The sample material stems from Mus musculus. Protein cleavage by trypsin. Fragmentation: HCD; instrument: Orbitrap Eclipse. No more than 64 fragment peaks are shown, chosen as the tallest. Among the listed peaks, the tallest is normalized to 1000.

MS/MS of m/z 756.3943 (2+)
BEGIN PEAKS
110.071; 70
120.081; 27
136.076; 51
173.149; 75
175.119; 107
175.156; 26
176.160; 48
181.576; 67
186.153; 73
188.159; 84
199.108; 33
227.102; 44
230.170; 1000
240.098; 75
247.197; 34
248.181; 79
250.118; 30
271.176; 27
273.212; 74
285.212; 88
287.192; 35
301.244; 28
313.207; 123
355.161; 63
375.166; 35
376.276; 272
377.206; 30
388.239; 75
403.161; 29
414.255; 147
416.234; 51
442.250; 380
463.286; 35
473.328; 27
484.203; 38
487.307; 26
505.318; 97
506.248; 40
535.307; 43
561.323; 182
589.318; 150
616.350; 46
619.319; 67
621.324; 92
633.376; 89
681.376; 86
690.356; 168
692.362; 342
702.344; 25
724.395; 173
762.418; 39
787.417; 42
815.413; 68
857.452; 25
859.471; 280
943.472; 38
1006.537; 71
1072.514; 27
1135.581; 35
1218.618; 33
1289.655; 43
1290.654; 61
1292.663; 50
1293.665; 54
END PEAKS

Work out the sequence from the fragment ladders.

Precursor m/z 756.3943 at 2+ works out to 1510.774 Da neutral mass.

Reading the y ions from the C-terminus, with water plus a proton (19.018) as the start:
y1 376.276: +357.258 = K(+229.16)
y2 505.318: +129.042 = E
y3 633.376: +128.058 = Q
y4 762.418: +129.042 = E
y5 859.471: +97.053 = P
y6 1006.537: +147.066 = F
y7 1135.581: +129.044 = E
From the end of the y ladder to the whole peptide (MH+): 376.20 = M(+15.99) with the terminal +229.16

b ladder, starting at 1.007 for a proton, read from the N-terminus:
b1 377.206: +376.199 = M(+15.99) with the terminal +229.16
b2 506.248: +129.042 = E

Result: [TMT6plex]-M[Oxidation]EFPEQEK[TMT6plex], 1510.774 Da (calculated).

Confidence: high
Assigned peaks: 376.276 (y1), 505.318 (y2), 633.376 (y3), 762.418 (y4), 859.471 (y5), 1006.537 (y6), 1135.581 (y7), 377.206 (b1), 506.248 (b2), 487.307 (y2-H2O), 616.350 (y3-NH3), 442.250 (b2-CH4SO), 589.318 (b3-CH4SO), 815.413 (b5-CH4SO), 943.472 (b6-CH4SO), 1072.514 (b7-CH4SO), 724.395 (parent-CH4SO 2+), 120.081 (imm(F)), 230.170 (intact tag)